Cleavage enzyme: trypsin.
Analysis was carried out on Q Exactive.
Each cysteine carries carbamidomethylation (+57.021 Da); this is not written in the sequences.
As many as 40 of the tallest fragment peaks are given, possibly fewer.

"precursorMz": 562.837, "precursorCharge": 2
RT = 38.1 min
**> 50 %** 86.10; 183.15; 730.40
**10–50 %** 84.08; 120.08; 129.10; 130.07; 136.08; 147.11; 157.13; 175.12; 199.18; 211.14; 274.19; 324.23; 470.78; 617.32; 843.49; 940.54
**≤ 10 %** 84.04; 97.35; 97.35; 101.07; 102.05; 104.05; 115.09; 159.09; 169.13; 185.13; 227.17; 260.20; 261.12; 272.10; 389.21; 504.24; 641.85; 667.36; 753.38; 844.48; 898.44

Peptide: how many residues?
Its length is 10 residues.

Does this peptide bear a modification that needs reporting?
No reportable modification.

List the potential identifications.
ALPILLDDVR
Probability: 99%
Also possible: nothing close

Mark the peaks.
imm(L/I) (86.10), y6 (730.40), internal LP-CO (183.15), y2 (274.19), internal LP (211.14), y8 (940.54), a2 (157.13), y5 (617.32), y7 (843.49), y8^2 (470.78), y1 (175.12), internal IL-CO (199.18), internal LPI (324.23), b2 (185.13), y4 (504.24), internal PILLDD (667.36), y3 (389.21), internal IL (227.17)

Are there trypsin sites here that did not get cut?
There are none.

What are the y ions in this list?
y1, y2, y3, y4, y5, y6, y7 and y8.

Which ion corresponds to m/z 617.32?
mz=617.32; ion=y5; description=the last 5 residues (LDDVR), charge 1+

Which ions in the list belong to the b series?
b2.